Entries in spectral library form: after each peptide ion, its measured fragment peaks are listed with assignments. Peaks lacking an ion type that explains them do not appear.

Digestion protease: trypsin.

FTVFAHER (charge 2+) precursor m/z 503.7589
102.055[75] = imm E,110.071[119] = imm H,120.081[712] = imm F,221.126[330] = a2,231.113[266] = b2-H2O
249.125[246] = b2,441.221[137] = y3,512.259[369] = y4,659.326[999] = y5,758.395[854] = y6
859.443[267] = y7
Conf.: firm, 99%

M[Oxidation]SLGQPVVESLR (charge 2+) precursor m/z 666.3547
235.079[205] = b2,504.280[57] = y4,603.349[84] = y5,799.468[999] = y7,927.529[111] = y8
967.522[97] = y9-NH3,984.548[465] = y9,1097.628[133] = y10,1184.670[58] = y11
Conf.: firm, 99%

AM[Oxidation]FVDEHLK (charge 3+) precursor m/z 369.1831
102.055[79] = imm E,110.071[414] = imm H,120.081[999] = imm F,129.101[255] = y1-H2O,155.082[232] = b2-CH4SO
254.647[155] = y4-H2O++,260.197[133] = y2,263.653[64] = y4++,347.853[142] = p-CH4SO+++,382.136[274] = int DEH
397.257[129] = y3,481.207[92] = int VDEH,495.222[107] = int DEHL,516.245[70] = b5-CH4SO,526.300[134] = y4
641.326[493] = y5,740.394[264] = y6,970.498[113] = y8-CH4SO
Conf.: firm, 99%

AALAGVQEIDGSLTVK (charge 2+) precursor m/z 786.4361
129.102[999] = y1-H2O,147.113[99] = y1,256.166[179] = b3,715.394[111] = y14++,832.476[132] = y8
961.511[161] = y9,1072.549[149] = y10-NH3,1089.578[261] = y10,1188.635[85] = y11,1245.666[267] = y12
1316.701[119] = y13
Conf.: firm, 99%